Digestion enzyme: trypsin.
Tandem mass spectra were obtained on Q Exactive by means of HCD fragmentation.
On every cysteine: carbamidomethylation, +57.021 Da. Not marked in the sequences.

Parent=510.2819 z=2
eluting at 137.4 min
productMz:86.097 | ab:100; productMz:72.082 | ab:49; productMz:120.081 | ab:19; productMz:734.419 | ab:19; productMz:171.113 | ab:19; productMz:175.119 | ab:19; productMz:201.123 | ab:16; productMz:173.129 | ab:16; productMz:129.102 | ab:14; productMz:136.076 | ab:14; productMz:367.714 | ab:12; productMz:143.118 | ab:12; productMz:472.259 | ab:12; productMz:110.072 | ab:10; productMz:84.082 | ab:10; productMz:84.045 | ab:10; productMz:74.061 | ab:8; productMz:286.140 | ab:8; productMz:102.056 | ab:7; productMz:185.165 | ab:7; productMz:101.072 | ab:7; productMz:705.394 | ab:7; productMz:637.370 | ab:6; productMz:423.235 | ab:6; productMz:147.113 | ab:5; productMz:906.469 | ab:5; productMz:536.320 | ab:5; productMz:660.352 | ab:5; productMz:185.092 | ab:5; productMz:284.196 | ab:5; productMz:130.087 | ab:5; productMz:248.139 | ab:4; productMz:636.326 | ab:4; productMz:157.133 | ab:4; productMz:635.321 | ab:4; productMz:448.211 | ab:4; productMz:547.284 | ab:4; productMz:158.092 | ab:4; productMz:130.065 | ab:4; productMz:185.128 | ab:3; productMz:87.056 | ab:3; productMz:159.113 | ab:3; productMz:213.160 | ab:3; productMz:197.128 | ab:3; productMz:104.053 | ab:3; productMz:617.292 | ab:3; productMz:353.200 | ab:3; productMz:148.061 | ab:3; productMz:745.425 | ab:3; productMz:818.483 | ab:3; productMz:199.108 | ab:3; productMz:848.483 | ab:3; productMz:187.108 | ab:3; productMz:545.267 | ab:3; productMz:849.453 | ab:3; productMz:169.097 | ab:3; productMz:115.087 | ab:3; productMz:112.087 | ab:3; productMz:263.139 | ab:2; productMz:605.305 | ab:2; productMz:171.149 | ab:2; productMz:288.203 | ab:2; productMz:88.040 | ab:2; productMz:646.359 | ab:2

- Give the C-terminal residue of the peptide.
  The residue is arginine (R).

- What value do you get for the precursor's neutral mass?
  1018.549 Da, from (m/z − 1.00728) × 2.

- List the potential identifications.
  LGDPTLFTR
Assignment confidence: 99%
Not ruled out: -

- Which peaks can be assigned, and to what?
  imm. T at 74.061 | imm. L/I at 86.097 | imm. D at 88.040 | imm. R-NH3 at 112.087 | imm. F at 120.081 | a2+ at 143.118 | y1-NH3+ at 158.092 | b2+ at 171.113 | y1+ at 175.119 | int PT at 199.108 | b3+ at 286.140 | y6++ at 367.714 | y3+ at 423.235 | y4+ at 536.320 | y5+ at 637.370 | y6+ at 734.419 | y7+ at 849.453 | y8+ at 906.469

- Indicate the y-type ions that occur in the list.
  y1, y3, y4, y5, y6, y7 and y8.

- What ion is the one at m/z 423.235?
  Peak at m/z 423.235, assigned y3+: the last 3 residues (FTR), charge 1+.

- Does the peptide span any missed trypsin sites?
  No missed sites.